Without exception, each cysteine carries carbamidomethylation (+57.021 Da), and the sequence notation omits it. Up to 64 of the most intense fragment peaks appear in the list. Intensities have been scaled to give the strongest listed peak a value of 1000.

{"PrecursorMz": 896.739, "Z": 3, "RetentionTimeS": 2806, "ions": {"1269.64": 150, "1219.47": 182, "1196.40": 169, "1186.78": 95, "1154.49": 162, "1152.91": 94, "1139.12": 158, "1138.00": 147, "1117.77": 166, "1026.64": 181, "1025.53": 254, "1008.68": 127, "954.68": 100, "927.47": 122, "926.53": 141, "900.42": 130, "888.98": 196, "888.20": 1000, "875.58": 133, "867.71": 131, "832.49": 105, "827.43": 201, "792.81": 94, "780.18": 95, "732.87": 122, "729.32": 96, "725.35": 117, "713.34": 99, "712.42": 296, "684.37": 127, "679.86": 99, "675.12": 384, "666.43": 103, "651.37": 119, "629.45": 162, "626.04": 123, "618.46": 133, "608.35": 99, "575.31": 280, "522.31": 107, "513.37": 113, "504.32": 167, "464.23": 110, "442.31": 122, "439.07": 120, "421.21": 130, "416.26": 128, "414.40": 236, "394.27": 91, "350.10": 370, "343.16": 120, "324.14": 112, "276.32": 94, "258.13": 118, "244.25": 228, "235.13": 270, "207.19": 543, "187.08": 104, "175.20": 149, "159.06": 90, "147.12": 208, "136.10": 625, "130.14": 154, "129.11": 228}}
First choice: AYDAQTMHQM(ox)GAVNEVVDHADLEK
Assignment confidence: 65%
Not ruled out: AYDAQTM(ox)HQMGAVNEVVDHADLEK (35%)
The peaks do not settle the modification site.
From protein: 1,4-dihydroxy-2-naphthoyl-CoA synthase (menB, A0QRD3) | Observed mass: 2687.195 Da
Peak annotations, taking the likeliest candidate: 147.12 [y1], 504.32 [y4], 575.31 [y5], 712.42 [y6], 827.43 [y7], 414.40 [y7++], 926.53 [y8], 1025.53 [y9], 513.37 [y9++], 1154.49 [y10], 684.37 [y12++], 954.68 [y17++], 235.13 [b2], 350.10 [b3], 421.21 [b4], 832.49 [b15++], 729.32 [b20+++], 129.11 [y1-H2O], 258.13 [y2-H2O], 900.42 [b8-H2O], 207.19 [a2], 136.10 [immonium Y], 713.34 [y6 isotope], 1026.64 [y9 isotope]

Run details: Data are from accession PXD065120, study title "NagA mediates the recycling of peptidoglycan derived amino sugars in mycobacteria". Organism of origin: Mycolicibacterium smegmatis. Experimental condition: material: whole cells; medium: Middlebrook 7H9; time: mid-exponential phase (OD600 0.8); genotype: wild type. Peptides were produced with trypsin as the protease. What were the spectra measured on? Orbitrap Fusion. Fragment masses are of low resolution, good to about 0.5 m/z.